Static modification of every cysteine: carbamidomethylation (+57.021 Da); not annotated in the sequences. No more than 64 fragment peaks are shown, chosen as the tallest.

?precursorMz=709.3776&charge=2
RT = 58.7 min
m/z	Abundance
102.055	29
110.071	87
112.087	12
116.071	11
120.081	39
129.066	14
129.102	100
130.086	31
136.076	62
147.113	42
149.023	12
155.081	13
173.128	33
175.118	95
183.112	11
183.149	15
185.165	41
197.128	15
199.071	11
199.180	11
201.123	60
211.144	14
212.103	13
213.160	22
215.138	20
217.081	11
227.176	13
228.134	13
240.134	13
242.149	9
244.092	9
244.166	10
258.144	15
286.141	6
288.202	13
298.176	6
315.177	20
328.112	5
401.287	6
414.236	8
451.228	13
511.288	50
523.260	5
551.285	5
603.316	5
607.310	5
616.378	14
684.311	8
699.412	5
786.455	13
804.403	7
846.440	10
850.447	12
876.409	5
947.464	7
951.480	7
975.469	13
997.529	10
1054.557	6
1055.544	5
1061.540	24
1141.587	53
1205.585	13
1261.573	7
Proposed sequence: VLSGPNSM(+15.99)SQLIR
How sure: near certain
Modifications: oxidation on M8 | Molecular formula: C59H104N18O20S | Calculated mass: 1416.7395 Da | Matched intensity: 22% | Backbone bonds with an ion: 7 of 12 | From protein: Polypeptide N-acetylgalactosaminyltransferase (A0A5K4EEK5) | Protein positions: 33-45 | Organism: Schistosoma mansoni | Neutral mass: 1416.741 Da
Fragment annotation:
112.087 → imm(R-NH3)
175.118 → y1
185.165 → a2
213.160 → b2
288.202 → y2
401.287 → y3
551.285 → b6-NH3
616.378 → y5
699.412 → y6-CH4SO
850.447 → y7
947.464 → y8-NH3
1054.557 → y10-CH4SO
1061.540 → y9
1205.585 → y11

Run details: Sample from Schistosoma mansoni. Experimental condition: material: male head; time: adult, 45 days after mouse infection; sex: male. Peptides were generated by digestion with trypsin.